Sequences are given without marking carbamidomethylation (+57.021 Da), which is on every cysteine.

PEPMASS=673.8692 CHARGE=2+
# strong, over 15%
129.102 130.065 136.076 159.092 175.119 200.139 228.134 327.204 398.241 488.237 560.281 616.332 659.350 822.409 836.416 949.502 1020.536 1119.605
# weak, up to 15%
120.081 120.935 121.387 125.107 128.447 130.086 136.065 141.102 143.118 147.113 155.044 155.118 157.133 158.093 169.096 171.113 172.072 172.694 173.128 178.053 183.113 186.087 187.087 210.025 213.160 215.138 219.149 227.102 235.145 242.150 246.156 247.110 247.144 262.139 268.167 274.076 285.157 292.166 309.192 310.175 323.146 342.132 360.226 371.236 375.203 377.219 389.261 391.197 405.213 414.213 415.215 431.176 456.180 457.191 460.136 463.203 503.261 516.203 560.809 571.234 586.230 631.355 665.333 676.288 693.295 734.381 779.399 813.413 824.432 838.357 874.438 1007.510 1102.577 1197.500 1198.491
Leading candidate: NLVAIGYKPEDK (confidence 0.99)
PTMs: none
Calculated monoisotopic mass: 1345.7242 Da
Matched intensity: 53%
Bonds covered: 9 of 11
Protein's organism: Mus musculus
Precursor neutral mass: 1345.724 Da
Matched peaks:
147.113: y(1)
262.139: y(2)
488.237: y(4)
616.332: y(5)
779.399: y(6)
836.416: y(7)
949.502: y(8)
1020.536: y(9)
1119.605: y(10)
228.134: b(2)
327.204: b(3)
398.241: b(4)
129.102: y(1)-H2O
130.086: y(1)-NH3
1102.577: y(10)-NH3
309.192: b(3)-H2O
310.175: b(3)-NH3
200.139: a(2)
143.118: int(VA-CO)
171.113: int(VA)
213.160: int(LV)
227.102: int(PE)
242.150: int(AIG)
292.166: int(YK)
342.132: int(PED)
405.213: int(AIGY)
136.076: imm(Y)

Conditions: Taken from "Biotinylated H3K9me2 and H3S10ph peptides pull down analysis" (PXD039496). The sample under study is from Mus musculus. Conditions of this sample: strain: EGFP-SSC cell line; material: spermatogonial stem cell lysate; treatment: H3K9me2 peptide bait; time: 48 h differentiation co-culture; extract: biotin-streptavidin peptide pull-down, on-bead digest. Enzyme: trypsin. MS instrument: Orbitrap Fusion Lumos. Multiply charged fragments may be listed at their singly charged m/z, since the data were charge-deconvoluted.